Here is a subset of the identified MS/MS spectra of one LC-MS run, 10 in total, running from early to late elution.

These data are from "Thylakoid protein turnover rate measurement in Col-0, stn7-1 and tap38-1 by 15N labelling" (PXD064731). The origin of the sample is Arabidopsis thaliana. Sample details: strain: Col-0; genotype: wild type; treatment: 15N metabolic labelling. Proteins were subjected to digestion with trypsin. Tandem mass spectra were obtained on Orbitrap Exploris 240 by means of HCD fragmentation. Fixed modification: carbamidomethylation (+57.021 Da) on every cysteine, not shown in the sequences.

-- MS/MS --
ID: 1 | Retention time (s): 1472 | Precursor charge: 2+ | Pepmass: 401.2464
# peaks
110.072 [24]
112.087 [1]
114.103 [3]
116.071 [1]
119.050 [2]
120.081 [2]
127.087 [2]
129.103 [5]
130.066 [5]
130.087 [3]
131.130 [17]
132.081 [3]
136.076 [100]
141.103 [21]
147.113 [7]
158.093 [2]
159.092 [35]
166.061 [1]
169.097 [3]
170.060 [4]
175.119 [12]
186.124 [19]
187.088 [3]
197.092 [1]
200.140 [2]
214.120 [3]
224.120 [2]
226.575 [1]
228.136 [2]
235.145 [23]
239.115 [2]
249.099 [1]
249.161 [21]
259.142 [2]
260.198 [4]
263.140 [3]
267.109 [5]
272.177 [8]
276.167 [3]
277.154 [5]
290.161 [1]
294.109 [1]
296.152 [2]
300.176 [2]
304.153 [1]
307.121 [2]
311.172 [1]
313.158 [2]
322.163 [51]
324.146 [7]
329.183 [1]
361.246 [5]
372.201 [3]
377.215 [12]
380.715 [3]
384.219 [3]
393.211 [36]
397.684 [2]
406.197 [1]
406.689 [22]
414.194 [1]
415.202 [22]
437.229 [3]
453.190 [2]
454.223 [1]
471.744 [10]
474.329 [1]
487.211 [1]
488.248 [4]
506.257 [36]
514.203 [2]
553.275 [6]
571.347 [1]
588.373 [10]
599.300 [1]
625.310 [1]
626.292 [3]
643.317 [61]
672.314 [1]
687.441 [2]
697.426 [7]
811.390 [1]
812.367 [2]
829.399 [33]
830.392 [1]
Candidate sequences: {"NVNITLK": "90%"}
What each peak is: 186.124: a2, 588.373: y5, 147.113: y1, 361.246: y3, 129.103: y1-H2O, 260.198: y2, 130.087: y1-NH3, 214.120: b2, 687.441: y6, 474.329: y4, 571.347: y5-NH3, 197.092: b2-NH3
Likely also present: VYLWHETTR, 3+, precursor 402.21. Ions: 175.119: y1, 263.140: b2, 276.167: y2, 377.215: y3, 506.257: y4, 643.317: y5, 829.399: y6

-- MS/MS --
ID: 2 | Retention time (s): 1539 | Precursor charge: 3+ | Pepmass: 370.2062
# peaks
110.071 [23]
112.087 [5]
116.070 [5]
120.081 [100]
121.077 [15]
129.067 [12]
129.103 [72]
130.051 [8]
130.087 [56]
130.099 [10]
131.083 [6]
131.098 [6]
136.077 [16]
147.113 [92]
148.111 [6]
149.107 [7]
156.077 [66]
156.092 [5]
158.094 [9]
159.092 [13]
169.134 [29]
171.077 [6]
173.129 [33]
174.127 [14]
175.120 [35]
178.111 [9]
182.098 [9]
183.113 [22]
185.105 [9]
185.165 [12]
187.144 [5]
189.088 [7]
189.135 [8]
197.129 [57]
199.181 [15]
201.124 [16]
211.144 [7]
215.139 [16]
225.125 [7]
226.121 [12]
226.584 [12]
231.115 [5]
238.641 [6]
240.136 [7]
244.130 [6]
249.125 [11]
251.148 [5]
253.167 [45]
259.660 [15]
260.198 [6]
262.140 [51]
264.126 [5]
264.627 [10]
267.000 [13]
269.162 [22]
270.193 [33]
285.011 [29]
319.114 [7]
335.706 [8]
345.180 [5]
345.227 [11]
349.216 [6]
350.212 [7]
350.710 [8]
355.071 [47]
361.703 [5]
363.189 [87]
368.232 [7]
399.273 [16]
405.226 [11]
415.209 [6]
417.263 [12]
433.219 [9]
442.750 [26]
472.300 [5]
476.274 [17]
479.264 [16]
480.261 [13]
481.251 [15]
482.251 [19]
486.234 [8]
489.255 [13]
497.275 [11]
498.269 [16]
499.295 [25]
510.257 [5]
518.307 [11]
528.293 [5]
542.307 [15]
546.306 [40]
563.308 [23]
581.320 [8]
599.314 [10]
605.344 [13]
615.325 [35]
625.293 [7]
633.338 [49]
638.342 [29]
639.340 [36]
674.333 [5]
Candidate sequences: {"IRFESLTDK": "99%"}
What each peak is: 120.081: imm F, 147.113: y1, 363.189: y3, 129.103: y1-H2O, 130.087: y1-NH3, 262.140: y2, 633.338: b5, 253.167: b2-NH3, 546.306: b4, 615.325: b5-H2O, 270.193: b2, 563.308: y5, 476.274: y4, 498.269: y8++, 605.344: a5, 489.255: y8-H2O++, 417.263: b3, 518.307: a4, 433.219: RFE internal, 182.098: y3++, 244.130: y2-H2O, 415.209: RFE-H2O internal, 238.641: y4++, 528.293: b4-H2O, 112.087: imm R-NH3, 674.333: y6-H2O, 345.180: y3-H2O

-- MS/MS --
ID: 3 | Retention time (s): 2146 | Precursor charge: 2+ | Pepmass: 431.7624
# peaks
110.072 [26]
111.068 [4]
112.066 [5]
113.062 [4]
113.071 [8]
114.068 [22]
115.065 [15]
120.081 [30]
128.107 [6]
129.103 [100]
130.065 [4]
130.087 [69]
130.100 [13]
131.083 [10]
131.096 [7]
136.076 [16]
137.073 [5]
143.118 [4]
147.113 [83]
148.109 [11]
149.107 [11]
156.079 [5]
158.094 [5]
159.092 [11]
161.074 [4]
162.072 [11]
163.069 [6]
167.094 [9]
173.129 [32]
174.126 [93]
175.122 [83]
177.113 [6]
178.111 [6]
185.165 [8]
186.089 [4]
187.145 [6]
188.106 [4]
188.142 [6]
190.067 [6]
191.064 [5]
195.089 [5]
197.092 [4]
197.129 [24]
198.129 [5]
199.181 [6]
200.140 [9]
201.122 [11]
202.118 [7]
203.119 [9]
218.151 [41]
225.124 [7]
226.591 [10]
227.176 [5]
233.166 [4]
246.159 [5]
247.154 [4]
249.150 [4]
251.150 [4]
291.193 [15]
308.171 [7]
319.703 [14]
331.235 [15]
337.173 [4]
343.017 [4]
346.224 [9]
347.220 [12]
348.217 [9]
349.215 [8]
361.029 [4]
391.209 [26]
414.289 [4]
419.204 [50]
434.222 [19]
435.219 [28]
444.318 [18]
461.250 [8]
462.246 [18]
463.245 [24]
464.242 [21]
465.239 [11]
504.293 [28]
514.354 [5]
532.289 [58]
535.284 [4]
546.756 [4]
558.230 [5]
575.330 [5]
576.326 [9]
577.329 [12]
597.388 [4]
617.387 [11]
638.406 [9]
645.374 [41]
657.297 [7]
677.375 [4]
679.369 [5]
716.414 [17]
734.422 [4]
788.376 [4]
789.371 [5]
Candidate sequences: {"[Gln->pyro-Glu]-QLGHLLAK": "99%"}
What each peak is: 129.103: y1-H2O, 147.113: y1, 130.087: y1-NH3, 532.289: b5, 419.204: b4, 218.151: y2, 645.374: b6, 504.293: a5, 391.209: a4, 110.072: imm H, 197.129: a2, 444.318: y4, 716.414: b7, 331.235: y3, 291.193: y5++, 319.703: y6++, 201.122: y2-NH3, 200.140: y2-H2O, 638.406: y6, 225.124: b2, 308.171: LGH internal

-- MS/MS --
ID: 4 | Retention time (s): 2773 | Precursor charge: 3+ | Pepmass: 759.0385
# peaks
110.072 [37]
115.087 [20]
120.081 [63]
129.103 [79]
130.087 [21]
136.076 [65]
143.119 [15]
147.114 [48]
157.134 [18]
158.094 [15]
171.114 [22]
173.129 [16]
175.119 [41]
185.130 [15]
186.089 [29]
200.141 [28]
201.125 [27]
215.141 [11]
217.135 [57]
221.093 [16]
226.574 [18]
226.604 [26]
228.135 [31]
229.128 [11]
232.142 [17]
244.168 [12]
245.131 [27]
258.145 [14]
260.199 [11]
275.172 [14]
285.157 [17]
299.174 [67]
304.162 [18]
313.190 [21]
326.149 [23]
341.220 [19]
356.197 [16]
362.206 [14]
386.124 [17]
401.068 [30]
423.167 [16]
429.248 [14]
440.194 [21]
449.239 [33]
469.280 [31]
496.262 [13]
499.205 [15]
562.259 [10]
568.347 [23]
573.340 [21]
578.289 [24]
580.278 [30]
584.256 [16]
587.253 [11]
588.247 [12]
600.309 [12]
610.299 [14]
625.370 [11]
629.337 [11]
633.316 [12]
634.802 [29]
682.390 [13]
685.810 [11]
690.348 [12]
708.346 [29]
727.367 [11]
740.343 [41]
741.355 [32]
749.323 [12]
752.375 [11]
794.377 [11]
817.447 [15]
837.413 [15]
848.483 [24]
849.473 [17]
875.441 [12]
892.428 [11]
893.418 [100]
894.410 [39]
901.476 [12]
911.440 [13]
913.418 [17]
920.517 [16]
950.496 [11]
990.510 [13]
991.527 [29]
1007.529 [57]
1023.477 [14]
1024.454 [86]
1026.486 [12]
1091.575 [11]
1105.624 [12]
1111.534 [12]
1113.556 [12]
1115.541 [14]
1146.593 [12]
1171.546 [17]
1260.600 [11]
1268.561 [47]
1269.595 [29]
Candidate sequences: {"IGQVAVGGPGGNPFMGQQMSSQK": "99%"}
What each peak is: 893.418: y8, 1024.454: y9, 129.103: y1-H2O, 299.174: b3, 120.081: imm F, 1007.529: b12, 147.114: y1, 449.239: y4, 469.280: b5, 228.135: AVG internal, 580.278: y5, 708.346: y6, 634.802: y11++, 568.347: b6, 326.149: PGGN internal, 171.114: b2, 130.087: y1-NH3, 1171.546: y10, 285.157: GQV internal, 356.197: GQVA internal, 143.119: a2, 362.206: y3, 258.145: y2-NH3, 275.172: y2, 990.510: b12-NH3, 682.390: b8, 625.370: b7, 562.259: y5-H2O

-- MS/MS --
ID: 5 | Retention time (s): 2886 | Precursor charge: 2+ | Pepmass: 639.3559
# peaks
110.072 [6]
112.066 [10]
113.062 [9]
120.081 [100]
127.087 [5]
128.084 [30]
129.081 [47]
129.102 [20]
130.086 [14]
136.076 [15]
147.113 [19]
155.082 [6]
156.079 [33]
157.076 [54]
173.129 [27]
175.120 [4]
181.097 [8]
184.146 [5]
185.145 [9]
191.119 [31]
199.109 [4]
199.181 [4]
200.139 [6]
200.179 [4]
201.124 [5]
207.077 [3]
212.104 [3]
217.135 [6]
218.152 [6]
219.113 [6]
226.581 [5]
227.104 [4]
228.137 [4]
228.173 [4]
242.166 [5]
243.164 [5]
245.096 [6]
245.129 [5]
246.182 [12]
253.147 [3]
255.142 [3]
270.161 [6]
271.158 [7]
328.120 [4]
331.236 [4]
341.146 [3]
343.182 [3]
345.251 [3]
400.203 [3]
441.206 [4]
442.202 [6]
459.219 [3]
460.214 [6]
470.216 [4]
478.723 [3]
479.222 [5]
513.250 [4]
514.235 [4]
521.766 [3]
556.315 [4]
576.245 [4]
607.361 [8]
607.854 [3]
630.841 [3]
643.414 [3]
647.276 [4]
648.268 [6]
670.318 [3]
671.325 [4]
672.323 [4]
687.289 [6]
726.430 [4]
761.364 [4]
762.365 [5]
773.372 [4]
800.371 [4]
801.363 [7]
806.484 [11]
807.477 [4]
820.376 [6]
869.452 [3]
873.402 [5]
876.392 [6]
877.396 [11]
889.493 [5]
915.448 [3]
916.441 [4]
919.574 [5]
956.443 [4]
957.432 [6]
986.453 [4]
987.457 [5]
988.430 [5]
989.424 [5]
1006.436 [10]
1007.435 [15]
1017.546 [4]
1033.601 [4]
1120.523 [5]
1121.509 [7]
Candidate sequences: {"M[Oxidation]PNIYNALVVK": "90%"}
What each peak is: 129.102: y1-H2O, 147.113: y1, 136.076: imm Y, 130.086: y1-NH3, 246.182: y2, 806.484: y7, 181.097: b2-CH4SO, 820.376: b7, 245.096: b2, 919.574: y8, 228.173: y2-H2O, 916.441: b8-NH3, 1033.601: y9, 643.414: y6, 915.448: b8-H2O, 345.251: y3, 630.841: prec-NH3++, 869.452: b8-CH4SO

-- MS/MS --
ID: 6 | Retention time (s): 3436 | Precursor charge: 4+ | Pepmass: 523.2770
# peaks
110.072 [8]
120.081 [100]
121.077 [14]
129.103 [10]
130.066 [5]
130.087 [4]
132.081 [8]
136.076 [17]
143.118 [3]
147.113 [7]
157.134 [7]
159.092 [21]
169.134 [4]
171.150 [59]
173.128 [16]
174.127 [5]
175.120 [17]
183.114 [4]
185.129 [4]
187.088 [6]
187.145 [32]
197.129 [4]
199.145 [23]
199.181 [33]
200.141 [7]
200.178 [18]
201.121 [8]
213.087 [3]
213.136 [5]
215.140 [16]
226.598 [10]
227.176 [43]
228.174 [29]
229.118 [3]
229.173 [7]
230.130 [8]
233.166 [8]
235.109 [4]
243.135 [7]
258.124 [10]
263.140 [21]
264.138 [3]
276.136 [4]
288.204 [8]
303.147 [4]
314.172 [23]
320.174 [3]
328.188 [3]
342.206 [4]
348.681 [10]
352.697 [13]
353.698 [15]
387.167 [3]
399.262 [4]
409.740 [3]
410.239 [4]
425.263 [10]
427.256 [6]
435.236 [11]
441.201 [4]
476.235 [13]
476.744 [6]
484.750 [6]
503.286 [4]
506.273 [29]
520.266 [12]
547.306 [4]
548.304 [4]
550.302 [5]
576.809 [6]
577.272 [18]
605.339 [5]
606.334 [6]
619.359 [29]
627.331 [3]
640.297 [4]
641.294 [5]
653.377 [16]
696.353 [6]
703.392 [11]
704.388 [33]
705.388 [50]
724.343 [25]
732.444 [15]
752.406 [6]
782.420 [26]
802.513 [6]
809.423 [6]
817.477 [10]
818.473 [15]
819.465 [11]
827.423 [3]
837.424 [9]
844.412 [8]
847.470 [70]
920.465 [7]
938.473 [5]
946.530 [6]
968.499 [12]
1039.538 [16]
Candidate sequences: {"YRQEFLTIAWEEVHLR": "99%"}
What each peak is: 120.081: imm F, 782.420: y6, 724.343: b5, 159.092: imm W, 577.272: b4, 175.120: y1, 136.076: imm Y, 653.377: y5, 1039.538: y8, 476.235: y7-NH3++, 520.266: y8++, 968.499: y7, 425.263: y3, 837.424: b6, 110.072: imm H, 288.204: y2, 920.465: b7-H2O, 484.750: y7++, 576.809: y9++, 213.136: y3++, 938.473: b7, 399.262: LTIA internal, 303.147: b2-NH3, 320.174: b2, 627.331: y10++, 387.167: AWE internal
Likely also present: VVDLLAPYR, 2+, precursor 523.31. Ions: 199.145: b2, 314.172: b3, 427.256: b4, 435.236: y3, 506.273: y4, 619.359: y5, 732.444: y6, 847.470: y7

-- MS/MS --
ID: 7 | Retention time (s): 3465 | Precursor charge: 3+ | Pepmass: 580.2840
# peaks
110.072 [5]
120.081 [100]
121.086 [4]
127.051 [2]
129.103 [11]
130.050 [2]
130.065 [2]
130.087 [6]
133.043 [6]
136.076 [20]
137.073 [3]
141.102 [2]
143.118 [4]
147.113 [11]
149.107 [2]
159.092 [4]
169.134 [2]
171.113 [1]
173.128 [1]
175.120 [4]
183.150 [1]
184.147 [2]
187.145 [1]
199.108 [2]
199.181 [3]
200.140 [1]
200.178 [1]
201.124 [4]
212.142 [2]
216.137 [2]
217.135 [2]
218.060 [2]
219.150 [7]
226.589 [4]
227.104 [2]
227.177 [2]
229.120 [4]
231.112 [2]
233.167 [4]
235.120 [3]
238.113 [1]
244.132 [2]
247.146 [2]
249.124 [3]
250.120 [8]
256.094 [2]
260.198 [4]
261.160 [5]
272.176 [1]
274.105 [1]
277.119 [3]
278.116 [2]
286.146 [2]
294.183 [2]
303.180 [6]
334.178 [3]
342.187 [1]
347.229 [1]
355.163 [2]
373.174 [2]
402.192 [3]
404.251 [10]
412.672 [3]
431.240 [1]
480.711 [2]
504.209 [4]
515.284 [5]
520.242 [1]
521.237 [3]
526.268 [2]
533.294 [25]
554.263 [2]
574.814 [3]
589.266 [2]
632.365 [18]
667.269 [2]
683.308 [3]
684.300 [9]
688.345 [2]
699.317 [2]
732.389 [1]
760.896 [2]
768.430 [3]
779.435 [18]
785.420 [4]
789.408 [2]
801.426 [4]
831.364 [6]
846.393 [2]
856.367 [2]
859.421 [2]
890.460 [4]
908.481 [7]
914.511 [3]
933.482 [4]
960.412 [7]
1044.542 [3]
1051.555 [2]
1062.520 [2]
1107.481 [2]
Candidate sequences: {"NYKDYFEFVEGSIK": "99%"}
What each peak is: 120.081: imm F, 533.294: y5, 136.076: imm Y, 632.365: y6, 779.435: y7, 129.103: y1-H2O, 147.113: y1, 404.251: y4, 684.300: b5, 250.120: a2, 219.150: FV-CO internal, 960.412: b7, 908.481: y8, 130.087: y1-NH3, 831.364: b6, 515.284: y5-H2O, 201.124: SI internal, 504.209: b4-NH3, 260.198: y2, 121.086: imm F 13C, 229.120: VE internal, 890.460: y8-H2O, 521.237: b4, 277.119: FE internal, 249.124: FE-CO internal, 256.094: EGS-H2O internal, 244.132: KD internal, 1107.481: b8, 554.263: KDYF internal, 278.116: b2, 247.146: FV internal, 667.269: b5-NH3, 480.711: b7++, 373.174: VEGS internal, 274.105: EGS internal, 173.128: SI-CO internal, 347.229: y3

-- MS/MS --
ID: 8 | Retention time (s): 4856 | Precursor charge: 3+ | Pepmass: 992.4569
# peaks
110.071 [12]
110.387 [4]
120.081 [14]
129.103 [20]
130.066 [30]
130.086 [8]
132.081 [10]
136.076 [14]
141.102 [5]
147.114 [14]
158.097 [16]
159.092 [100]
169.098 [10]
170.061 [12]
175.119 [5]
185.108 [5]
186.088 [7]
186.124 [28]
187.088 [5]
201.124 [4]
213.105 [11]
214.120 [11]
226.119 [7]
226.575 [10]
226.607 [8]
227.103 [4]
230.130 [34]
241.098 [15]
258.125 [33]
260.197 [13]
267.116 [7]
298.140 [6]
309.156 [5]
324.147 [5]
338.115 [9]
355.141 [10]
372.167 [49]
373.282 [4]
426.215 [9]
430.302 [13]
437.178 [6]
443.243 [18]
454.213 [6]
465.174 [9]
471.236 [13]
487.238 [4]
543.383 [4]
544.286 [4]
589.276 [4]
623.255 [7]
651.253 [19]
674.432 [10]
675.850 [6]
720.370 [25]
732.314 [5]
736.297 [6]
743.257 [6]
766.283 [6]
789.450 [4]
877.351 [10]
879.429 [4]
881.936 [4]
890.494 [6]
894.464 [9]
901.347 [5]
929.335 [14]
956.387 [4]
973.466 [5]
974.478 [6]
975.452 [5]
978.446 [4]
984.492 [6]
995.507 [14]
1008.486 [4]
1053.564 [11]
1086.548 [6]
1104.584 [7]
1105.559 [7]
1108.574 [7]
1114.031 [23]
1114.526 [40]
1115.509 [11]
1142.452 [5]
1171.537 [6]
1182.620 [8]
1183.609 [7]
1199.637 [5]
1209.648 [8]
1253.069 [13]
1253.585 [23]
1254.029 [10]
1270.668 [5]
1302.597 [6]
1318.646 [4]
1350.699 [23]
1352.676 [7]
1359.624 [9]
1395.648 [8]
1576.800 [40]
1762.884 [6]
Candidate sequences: {"WANVYDPDDHWPEPAEYTDMIGLLK": "99%"}
What each peak is: 159.092: imm W, 372.167: b3, 1576.800: y14, 1114.526: y19++ 13C, 230.130: a2, 258.125: b2, 186.124: NV-CO internal, 1350.699: y12, 1114.031: y19++, 129.103: y1-H2O, 651.253: PDDHW internal, 443.243: a4, 136.076: imm Y, 147.114: y1, 1253.069: y21++, 430.302: y4, 260.197: y2, 471.236: b4, 110.071: imm H, 1053.564: y9, 214.120: NV internal, 355.141: b3-NH3, 169.098: PA internal, 674.432: y6, 465.174: PDDH internal, 1359.624: y23++, 1182.620: y10, 130.086: y1-NH3, 186.088: AN internal, 298.140: EPA internal, 454.213: b4-NH3, 1171.537: y20++, 890.494: y8, 1302.597: y22++, 675.850: y12++, 1762.884: y15, 141.102: PA-CO internal, 1142.452: b19-H2O++, 324.147: HW internal, 543.383: y5, 227.103: PE internal, 373.282: y3, 789.450: y7, 881.936: y15++

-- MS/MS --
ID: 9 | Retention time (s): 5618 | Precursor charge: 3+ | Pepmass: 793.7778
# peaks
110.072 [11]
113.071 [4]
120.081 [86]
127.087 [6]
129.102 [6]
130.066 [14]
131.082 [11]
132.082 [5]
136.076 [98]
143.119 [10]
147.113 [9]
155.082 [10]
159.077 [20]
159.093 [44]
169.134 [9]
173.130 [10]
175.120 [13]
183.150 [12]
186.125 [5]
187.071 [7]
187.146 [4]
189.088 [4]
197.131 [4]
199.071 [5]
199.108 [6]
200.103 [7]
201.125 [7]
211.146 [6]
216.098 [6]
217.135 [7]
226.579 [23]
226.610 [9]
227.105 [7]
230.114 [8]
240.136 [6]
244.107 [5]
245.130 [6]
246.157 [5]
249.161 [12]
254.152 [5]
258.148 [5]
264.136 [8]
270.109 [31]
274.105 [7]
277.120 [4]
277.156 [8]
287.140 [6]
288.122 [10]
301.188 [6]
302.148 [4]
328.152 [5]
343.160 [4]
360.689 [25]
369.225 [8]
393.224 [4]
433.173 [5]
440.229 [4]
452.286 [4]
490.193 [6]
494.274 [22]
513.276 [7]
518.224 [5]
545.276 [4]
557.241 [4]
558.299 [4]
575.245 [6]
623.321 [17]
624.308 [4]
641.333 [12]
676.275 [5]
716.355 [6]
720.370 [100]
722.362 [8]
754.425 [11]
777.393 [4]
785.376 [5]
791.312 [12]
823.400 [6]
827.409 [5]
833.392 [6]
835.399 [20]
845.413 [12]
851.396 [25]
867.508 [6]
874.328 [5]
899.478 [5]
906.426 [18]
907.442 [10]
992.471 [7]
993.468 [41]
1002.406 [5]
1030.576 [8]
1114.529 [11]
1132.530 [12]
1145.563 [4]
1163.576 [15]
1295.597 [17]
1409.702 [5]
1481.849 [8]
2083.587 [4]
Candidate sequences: {"AQSVAAADAIPLLQYLIQSGPPR": "99%"}
What each peak is: 136.076: imm Y, 270.109: b3-NH3, 623.321: y6-H2O, 175.120: y1, 641.333: y6, 754.425: y7, 1030.576: y9, 1481.849: y13, 369.225: y3, 200.103: b2, 513.276: y5, 867.508: y8, 287.140: b3, 240.136: SVA-H2O internal, 785.376: b9, 258.148: SVA internal, 452.286: PLLQ internal, 624.308: y6-NH3

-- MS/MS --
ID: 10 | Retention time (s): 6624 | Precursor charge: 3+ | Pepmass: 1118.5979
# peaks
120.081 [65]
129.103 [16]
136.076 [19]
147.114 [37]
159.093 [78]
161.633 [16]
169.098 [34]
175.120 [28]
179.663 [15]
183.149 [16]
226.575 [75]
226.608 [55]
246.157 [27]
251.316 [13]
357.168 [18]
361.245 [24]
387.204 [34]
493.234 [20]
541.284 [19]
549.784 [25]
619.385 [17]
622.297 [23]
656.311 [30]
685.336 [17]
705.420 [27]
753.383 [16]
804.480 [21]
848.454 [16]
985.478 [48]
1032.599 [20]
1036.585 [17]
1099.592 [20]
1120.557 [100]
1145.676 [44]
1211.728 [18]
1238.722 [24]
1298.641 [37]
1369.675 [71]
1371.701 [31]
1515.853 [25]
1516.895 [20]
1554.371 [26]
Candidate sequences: {"HVVFSTADGALEAAPAMGIADAILDLVSSGITLK": "90%"}
What each peak is: 1369.675: b14, 120.081: imm F, 985.478: b10, 1145.676: y11, 147.114: y1, 1298.641: b13, 705.420: y7, 1515.853: y15, 549.784: b11++, 361.245: y3, 804.480: y8, 493.234: b10++, 1032.599: y10, 541.284: PAMGIA internal, 685.336: b14++, 129.103: y1-H2O